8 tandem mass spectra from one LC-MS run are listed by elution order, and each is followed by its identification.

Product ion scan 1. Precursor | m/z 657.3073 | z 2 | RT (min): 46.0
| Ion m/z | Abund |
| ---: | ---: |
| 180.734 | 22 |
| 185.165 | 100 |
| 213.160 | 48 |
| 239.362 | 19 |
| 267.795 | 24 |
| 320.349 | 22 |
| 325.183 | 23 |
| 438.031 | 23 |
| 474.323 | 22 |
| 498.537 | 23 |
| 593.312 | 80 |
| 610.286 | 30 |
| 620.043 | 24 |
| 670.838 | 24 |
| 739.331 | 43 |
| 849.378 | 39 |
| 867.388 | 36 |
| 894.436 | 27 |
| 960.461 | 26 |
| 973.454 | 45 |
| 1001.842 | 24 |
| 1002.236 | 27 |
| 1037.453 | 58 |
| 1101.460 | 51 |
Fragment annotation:
610.286 y5
739.331 y6
867.388 y7
1101.460 y9
213.160 b2
849.378 y7-H2O
1037.453 y9-CH4SO
185.165 a2
Likeliest peptide: VLSM[+15.9949]QESQTM[+15.9949]K (fairly confident)
Measured neutral mass: 1312.600 Da
Order not fixed by the main ion series: V1-L2, S3-M4, S7-K11

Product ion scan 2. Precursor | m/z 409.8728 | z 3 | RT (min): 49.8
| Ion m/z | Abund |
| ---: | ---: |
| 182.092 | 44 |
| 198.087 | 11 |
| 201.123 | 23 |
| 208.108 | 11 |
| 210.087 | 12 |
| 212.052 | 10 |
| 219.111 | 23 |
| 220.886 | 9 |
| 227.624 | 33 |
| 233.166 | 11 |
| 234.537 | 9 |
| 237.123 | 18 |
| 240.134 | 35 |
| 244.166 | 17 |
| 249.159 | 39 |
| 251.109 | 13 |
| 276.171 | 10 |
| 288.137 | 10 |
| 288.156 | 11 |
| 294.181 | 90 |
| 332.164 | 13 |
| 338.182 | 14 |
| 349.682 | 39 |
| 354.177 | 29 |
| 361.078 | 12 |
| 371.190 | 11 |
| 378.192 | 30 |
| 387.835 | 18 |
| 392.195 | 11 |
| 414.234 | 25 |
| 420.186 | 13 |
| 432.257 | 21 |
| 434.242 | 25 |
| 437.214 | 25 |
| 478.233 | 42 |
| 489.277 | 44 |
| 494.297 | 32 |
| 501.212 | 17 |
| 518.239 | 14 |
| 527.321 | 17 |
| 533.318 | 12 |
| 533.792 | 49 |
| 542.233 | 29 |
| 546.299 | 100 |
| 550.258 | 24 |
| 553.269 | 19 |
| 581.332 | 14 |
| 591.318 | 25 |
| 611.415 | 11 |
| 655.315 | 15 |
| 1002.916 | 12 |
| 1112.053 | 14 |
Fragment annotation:
294.181 y2
494.297 y4
581.332 y5
276.171 y2-H2O
240.134 b2-H2O
354.177 b3-H2O
501.212 b4-H2O
251.109 b4-H2O²⁺
Likeliest peptide: EKNM[+15.9949]QSSIFK (fairly confident)
Measured neutral mass: 1226.597 Da
Order not fixed by the main ion series: E1-Q5, S7-I8, F9-K10

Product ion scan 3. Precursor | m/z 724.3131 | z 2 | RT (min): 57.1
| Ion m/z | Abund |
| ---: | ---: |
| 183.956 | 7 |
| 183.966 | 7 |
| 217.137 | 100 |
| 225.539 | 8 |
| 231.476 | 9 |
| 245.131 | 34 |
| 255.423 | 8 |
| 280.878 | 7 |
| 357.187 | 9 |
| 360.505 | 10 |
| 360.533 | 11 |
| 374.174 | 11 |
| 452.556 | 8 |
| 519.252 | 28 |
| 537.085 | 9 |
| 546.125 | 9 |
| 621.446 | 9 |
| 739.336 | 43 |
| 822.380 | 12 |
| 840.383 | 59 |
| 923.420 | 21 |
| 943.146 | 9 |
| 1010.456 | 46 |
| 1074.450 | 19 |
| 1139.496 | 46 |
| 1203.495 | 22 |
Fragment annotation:
519.252 y5
739.336 y7
840.383 y8
1074.450 y10
1203.495 y11
245.131 b2
374.174 b3
357.187 y3-H2O
822.380 y8-H2O
923.420 y9-CH4SO
1010.456 y10-CH4SO
1139.496 y11-CH4SO
217.137 a2
Likeliest peptide: MLESM[+15.9949]TGYGSAER (fairly confident)
Measured neutral mass: 1446.612 Da
Order not fixed by the main ion series: M1-L2, S4-M5, G7-Y8, G9-R13

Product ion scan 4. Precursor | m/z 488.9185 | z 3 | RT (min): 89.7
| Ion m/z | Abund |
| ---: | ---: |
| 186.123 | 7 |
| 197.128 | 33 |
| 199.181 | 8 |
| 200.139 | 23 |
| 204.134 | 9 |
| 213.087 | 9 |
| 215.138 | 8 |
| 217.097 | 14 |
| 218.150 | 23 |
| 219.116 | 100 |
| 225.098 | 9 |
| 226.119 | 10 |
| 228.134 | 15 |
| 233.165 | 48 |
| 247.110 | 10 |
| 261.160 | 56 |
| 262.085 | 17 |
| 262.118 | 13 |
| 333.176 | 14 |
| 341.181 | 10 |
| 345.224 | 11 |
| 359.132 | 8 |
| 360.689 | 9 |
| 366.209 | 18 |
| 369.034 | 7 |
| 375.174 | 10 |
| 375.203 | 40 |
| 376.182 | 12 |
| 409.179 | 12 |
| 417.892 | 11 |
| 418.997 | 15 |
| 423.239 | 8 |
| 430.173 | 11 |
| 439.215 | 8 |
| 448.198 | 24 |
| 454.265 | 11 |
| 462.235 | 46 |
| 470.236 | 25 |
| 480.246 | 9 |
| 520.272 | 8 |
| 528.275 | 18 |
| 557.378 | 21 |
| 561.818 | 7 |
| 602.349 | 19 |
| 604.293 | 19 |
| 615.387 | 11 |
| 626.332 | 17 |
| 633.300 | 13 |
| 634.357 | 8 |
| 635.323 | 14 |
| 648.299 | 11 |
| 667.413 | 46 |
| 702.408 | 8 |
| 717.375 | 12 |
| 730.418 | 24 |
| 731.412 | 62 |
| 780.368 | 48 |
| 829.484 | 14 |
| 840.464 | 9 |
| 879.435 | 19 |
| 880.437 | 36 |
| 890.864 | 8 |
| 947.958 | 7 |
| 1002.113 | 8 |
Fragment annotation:
218.150 y2
333.176 y3
604.293 y6
717.375 y7
880.437 y8
200.139 y2-H2O
Likeliest peptide: MPDKIYLAEADAK (fairly confident)
Measured neutral mass: 1463.734 Da
Order not fixed by the main ion series: M1-I5, A8-A10, A12-K13

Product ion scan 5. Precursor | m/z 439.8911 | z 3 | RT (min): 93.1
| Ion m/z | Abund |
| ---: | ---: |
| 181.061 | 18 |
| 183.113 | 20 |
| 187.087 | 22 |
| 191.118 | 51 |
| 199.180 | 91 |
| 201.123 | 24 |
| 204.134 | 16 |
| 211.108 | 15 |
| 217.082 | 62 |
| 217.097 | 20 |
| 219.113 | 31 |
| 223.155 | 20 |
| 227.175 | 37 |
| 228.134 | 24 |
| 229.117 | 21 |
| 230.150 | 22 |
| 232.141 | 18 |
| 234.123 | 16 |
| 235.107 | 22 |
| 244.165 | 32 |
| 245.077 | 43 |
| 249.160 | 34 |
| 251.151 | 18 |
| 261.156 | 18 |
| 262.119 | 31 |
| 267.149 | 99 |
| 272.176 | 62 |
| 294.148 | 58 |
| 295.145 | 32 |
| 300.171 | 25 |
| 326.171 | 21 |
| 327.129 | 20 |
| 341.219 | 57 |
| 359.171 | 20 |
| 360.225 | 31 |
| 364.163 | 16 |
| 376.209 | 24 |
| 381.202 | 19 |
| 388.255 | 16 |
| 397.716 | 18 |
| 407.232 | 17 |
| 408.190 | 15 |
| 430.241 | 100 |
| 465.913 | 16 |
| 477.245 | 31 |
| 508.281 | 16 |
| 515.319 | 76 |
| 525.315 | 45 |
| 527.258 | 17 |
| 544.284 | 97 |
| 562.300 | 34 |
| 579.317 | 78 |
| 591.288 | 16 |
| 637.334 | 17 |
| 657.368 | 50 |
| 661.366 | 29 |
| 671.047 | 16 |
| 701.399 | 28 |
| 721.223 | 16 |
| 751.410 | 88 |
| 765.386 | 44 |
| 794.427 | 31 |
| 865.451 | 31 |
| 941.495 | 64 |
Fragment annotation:
388.255 y3
525.315 y4
751.410 y6
376.209 y6²⁺
865.451 y7
637.334 y5-NH3
Likeliest peptide: SAFFNPEHLQK (fairly confident)
Measured neutral mass: 1316.651 Da
Order not fixed by the main ion series: S1-F4, P6-E7, L9-K11
Likely interfering peptide: LIDENTKFHINPTGR, 4+, precursor 439.48. Ions: b2 227.175, y2 232.141, y4 430.241, y5 544.284, y6 657.368, y7 794.427, y8 941.495

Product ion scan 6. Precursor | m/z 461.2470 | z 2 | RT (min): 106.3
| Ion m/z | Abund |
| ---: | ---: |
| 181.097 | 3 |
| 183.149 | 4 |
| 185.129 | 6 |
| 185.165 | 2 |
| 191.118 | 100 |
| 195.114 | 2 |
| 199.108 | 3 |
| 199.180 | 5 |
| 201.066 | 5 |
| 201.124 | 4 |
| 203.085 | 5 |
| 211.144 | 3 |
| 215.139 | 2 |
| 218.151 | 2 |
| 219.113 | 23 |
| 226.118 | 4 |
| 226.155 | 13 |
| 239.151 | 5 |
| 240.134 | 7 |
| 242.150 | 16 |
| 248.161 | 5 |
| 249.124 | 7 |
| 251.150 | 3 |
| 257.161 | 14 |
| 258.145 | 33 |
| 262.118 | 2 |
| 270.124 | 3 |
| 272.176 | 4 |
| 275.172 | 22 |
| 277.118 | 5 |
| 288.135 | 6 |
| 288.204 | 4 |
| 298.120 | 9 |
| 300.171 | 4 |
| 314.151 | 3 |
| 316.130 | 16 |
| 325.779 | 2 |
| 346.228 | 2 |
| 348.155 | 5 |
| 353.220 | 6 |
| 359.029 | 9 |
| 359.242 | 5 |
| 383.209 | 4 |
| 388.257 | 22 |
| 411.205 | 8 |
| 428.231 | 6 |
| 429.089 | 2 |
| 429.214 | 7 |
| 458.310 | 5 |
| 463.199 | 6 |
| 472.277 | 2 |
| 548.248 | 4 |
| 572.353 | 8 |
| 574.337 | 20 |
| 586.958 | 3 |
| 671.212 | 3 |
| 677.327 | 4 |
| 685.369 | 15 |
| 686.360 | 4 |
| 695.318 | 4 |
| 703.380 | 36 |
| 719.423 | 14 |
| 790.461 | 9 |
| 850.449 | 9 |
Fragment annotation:
275.172 y2
388.257 y3
574.337 y4
703.380 y5
850.449 y6
219.113 b2
348.155 b3
257.161 y2-H2O
258.145 y2-NH3
685.369 y5-H2O
191.118 a2
242.150 internal LQ
249.124 internal FE-CO
272.176 internal WL-CO
277.118 internal FE
288.135 internal EW-CO
298.120 internal EW-H2O
300.171 internal WL
316.130 internal EW
411.205 internal EWL-H2O
428.231 internal WLQ
429.214 internal EWL
463.199 internal FEW
Likeliest peptide: AFEWLQK (confident)
Measured neutral mass: 920.479 Da
Order not fixed by the main ion series: Q6-K7

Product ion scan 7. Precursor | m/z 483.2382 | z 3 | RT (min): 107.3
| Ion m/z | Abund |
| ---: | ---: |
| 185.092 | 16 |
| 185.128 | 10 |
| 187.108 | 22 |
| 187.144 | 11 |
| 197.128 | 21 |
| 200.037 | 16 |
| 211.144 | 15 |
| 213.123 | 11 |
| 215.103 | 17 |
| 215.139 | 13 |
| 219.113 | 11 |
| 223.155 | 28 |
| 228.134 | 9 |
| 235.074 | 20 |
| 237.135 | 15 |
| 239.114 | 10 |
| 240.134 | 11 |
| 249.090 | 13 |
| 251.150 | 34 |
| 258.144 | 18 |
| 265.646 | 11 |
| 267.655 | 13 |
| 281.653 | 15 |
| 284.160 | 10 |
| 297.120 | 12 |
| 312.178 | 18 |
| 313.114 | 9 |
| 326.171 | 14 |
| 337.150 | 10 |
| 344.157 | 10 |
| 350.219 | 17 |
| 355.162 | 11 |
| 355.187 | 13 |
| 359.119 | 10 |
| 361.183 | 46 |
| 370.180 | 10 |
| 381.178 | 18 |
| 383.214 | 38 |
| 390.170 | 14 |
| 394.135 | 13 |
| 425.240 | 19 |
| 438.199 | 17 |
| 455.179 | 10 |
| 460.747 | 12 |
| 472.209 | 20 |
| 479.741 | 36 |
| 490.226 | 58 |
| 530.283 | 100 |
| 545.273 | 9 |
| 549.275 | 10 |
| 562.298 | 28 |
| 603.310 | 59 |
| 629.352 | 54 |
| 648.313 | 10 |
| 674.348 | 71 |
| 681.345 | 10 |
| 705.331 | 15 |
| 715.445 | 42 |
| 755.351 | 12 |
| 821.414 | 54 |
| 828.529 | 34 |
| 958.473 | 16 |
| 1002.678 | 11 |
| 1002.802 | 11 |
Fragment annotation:
361.183 y3
490.226 y4
603.310 y5
674.348 y6
821.414 y7
958.473 y8
479.741 y8²⁺
390.170 b3
344.157 y3-NH3
326.171 b3-CH4SO
425.240 b4-CH4SO
562.298 b5-CH4SO
755.351 b6-H2O
249.090 a2
350.219 internal LVH
Likeliest peptide: M[+15.9949]ELVHFAIEGER as its M+1 isotope (fairly confident)
Measured neutral mass: 1446.693 Da (M+1 peak)
Order not fixed by the main ion series: M1-L3, G10-R12

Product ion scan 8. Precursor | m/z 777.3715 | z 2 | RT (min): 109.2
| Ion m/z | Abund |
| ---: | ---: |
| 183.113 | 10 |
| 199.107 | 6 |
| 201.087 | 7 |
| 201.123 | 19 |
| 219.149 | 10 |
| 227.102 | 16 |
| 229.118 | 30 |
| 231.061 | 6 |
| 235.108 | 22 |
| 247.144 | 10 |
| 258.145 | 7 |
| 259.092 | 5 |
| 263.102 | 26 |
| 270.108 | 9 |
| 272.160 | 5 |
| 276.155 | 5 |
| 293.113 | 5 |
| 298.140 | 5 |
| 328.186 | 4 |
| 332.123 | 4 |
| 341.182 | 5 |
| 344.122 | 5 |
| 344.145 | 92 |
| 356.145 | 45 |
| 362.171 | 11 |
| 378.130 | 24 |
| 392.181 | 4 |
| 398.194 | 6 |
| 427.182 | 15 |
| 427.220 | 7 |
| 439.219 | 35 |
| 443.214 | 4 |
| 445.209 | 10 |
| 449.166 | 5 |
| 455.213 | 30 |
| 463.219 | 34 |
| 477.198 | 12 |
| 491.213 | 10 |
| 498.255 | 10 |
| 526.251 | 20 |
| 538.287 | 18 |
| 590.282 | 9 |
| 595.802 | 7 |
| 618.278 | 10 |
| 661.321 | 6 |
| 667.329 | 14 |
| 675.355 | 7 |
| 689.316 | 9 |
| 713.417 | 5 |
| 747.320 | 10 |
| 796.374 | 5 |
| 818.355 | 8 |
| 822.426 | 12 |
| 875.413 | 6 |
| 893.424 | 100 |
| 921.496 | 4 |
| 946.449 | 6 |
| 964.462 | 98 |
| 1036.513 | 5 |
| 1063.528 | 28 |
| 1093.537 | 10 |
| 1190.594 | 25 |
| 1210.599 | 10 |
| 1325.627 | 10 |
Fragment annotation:
276.155 y2
439.219 y3
538.287 y4
667.329 y5
796.374 y6
893.424 y7
964.462 y8
1063.528 y9
1210.599 y10
1325.627 y11
229.118 b2
344.145 b3
491.213 b4
590.282 b5
661.321 b6
258.145 y2-H2O
875.413 y7-H2O
946.449 y8-H2O
201.123 a2
463.219 a4
199.107 internal PE-CO
219.149 internal FV-CO
227.102 internal PE
231.061 internal DD
235.108 internal DF-CO
247.144 internal FV
259.092 internal EE
263.102 internal DF
293.113 internal YE
298.140 internal APE
356.145 internal PEE
362.171 internal DFV
378.130 internal DDF
392.181 internal EVY
427.182 internal APEE
455.213 internal PEEV
477.198 internal DDFV
618.278 internal PEEVY
747.320 internal PEEVYE
Likeliest peptide: LDDFVAPEEVYEK (confident)
Measured neutral mass: 1552.728 Da
Order not fixed by the main ion series: L1-D2, E12-K13

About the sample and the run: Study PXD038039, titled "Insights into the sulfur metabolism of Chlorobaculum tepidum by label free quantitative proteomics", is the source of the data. Biological source: Chlorobaculum tepidum TLS. Lysis in S-TRAP buffer, TCEP/IAA, S-TRAP digestion, C18 desalting; nanoLC (C18, 45 min gradient for globules, 180 min for cells) on Orbitrap Fusion Lumos, DDA, HCD. Conditions of this sample: material: whole cell lysate; time: 40 hours post incubation. The protein sample was treated with trypsin for digestion. The fragments were produced by HCD.